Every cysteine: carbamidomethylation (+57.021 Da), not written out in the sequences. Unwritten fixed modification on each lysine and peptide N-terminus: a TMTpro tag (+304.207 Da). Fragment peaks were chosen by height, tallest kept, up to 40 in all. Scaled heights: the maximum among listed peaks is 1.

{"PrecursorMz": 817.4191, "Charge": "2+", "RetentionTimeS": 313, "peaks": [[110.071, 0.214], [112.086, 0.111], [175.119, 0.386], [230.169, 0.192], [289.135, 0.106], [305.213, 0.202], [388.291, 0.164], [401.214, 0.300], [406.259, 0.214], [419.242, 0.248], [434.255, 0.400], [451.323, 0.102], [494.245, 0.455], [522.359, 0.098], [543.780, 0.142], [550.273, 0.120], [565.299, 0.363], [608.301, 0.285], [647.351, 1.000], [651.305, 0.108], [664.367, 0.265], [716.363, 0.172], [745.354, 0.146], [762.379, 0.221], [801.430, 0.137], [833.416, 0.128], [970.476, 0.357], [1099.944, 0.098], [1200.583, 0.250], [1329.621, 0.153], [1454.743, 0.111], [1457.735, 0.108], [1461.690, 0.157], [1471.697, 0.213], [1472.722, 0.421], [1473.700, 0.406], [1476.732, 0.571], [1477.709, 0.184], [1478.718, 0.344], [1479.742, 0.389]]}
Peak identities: 175.119 -> y1 | 419.242 -> y3 | 647.351 -> y5 | 762.379 -> y6 | 833.416 -> y7 | 970.476 -> y8 | 1200.583 -> y10 | 434.255 -> b1 | 565.299 -> b2 | 664.367 -> b3 | 801.430 -> b4 | 494.245 -> b6(2+) | 543.780 -> b7(2+) | 608.301 -> b8(2+) | 289.135 -> y2-17 | 745.354 -> y6-17 | 406.259 -> a1 | 110.071 -> imm(H) | 112.086 -> imm(R-17) | 305.213 -> tag ion
Proposed sequence: EMVHADVELMR
Reliability: near certain
Modifications: only the fixed ones
Chemical formula: C63[13C]7H117N17[15N]2O21S2
Precursor neutral mass: 1632.824 Da

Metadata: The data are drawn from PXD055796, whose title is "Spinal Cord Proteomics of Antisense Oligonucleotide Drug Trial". The biological source of the sample is Homo sapiens. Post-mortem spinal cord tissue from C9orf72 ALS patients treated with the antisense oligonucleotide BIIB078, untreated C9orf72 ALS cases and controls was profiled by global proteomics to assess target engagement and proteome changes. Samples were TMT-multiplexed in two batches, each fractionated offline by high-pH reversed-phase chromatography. Sample details: run type: fraction series; material: spinal cord tissue; extract: high-pH reversed-phase peptide fraction; fraction: 55. Digestion enzyme: trypsin. Instrument: Orbitrap Astral, HCD.